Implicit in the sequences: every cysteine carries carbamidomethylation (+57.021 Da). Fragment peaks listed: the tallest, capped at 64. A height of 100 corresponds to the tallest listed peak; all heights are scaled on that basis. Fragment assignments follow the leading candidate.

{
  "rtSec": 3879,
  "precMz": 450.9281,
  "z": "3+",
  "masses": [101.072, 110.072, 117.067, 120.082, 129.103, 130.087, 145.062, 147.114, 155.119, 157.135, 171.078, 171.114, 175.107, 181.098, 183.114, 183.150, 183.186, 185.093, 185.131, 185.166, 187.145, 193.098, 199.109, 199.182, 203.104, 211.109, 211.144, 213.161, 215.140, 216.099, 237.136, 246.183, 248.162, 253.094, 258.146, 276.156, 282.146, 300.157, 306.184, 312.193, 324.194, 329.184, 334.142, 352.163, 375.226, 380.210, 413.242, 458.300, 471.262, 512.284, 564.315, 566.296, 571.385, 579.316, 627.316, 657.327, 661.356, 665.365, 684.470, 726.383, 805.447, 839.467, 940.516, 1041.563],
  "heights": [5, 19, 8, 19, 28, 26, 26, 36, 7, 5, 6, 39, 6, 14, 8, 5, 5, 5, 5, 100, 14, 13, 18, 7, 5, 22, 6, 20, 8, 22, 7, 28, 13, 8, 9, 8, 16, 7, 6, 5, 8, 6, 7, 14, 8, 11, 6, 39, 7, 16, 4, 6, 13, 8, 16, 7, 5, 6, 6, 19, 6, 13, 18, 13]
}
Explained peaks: 147.114 y1 +K, 276.156 y2 +E, 375.226 y3 +V, 512.284 y4 +H, 627.316 y5 +D, 726.383 y6 +V, 839.467 y7 +L, 940.516 y8 +T, 1041.563 y9 +T, 380.210 y10(3+) +P, 213.161 b2 +VI, 129.103 y1-H2O, 130.087 y1-NH3, 258.146 y2-H2O, 185.166 a2, 282.146 internal-PTT-H2O, 300.157 internal-PTT, 312.193 internal-IPT, 352.163 internal-VDH, 413.242 internal-IPTT, 110.072 imm H
Likeliest peptide: VIPTTLVDHVEK
Confidence: almost certain, 99%
Lower-ranked matches: none
Mods: none
Matched intensity: 47%
Backbone bonds with an ion: 10 of 11
From protein: Acetyl-CoA hydrolase (ACH1, P83773)
Position in protein: 47-58
Taxon: Candida albicans
Precursor neutral mass: 1349.762 Da
Order not fixed by the main ion series: V1-I2
Another precursor seems to contribute: SGALIPLTK, 2+, precursor 450.28. Ions: 145.062 b2, 216.099 b3, 248.162 y2, 329.184 b4, 458.300 y4, 571.385 y5, 684.470 y6

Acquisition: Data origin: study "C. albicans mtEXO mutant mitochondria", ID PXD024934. The sample is from Candida albicans. Recorded for this sample: material: isolated mitochondria; extract: FASP trypsin digest. Digested with trypsin. Spectra were recorded on LTQ Orbitrap Elite using HCD fragmentation.